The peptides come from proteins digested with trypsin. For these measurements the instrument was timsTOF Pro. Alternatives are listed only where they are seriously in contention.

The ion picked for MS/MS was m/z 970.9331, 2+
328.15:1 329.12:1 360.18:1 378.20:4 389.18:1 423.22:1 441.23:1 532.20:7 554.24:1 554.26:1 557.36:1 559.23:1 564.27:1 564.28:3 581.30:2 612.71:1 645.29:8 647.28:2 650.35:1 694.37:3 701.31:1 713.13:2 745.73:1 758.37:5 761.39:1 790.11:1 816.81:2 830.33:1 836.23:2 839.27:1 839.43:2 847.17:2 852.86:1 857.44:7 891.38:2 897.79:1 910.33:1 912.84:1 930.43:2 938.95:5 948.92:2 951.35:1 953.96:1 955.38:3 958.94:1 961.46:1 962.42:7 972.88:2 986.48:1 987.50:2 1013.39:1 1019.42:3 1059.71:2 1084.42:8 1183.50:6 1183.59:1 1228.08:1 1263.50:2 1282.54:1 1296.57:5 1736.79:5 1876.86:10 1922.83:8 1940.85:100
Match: M(ox)GPTELLVEM(ox)EDWSGSK (0.99)
Molecular formula: C82H129N19O31S2 | Theoretical neutral mass: 1939.8543 Da | Precursor error: -1.4 ppm | Observed mass: 1939.852 Da
Fragment annotation: 328.15 [int PTE], 378.20 [y4+], 441.23 [int PTEL], 532.20 [b5+], 564.28 [y5+], 645.29 [b6+], 694.37 [b7-CH4SO+], 758.37 [b7+], 839.43 [b8-H2O+], 857.44 [b8+], 891.38 [y8-CH4SO+], 955.38 [y8+], 962.42 [prec-NH3++], 986.48 [b9+], 1084.42 [y9+], 1183.50 [y10+], 1296.57 [y11+], 1736.79 [y15+], 1940.85 [prec+]